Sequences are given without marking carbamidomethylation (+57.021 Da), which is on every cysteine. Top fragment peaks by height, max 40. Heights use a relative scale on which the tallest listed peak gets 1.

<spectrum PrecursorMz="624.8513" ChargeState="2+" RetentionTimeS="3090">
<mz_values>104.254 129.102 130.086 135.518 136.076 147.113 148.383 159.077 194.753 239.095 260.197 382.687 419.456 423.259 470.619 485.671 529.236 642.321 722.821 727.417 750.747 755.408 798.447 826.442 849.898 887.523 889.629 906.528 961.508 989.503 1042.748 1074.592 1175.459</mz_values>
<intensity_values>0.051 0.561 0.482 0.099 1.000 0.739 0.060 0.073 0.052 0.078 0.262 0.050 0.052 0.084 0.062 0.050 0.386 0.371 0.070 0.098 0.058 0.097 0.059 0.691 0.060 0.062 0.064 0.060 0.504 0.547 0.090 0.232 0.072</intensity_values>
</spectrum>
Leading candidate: GERADLIAYLK - 0.99
Mods: none
Precursor mass error: +0.5 ppm
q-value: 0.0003
Protein match: Cytochrome c, somatic (Cycs, P62897)
Protein positions: 90-100
Organism: Mus musculus
Precursor neutral mass: 1247.688 Da
Order not shown by the fragments: G1-R3, A4-D5
Peak assignments:
129.10,y1-H2O
130.09,y1-NH3
136.08,imm. Y
147.11,y1
159.08,a2
260.20,y2
423.26,y3
529.24,b5
642.32,b6
755.41,b7
798.45,a8
826.44,b8
906.53,y8
961.51,a9
989.50,b9

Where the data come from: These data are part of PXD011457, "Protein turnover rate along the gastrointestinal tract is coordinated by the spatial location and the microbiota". The sample under study is from Mus musculus. Conditions of this sample: fraction: SAX fraction pH 3. Proteins were digested with trypsin. Which fragmentation method? HCD.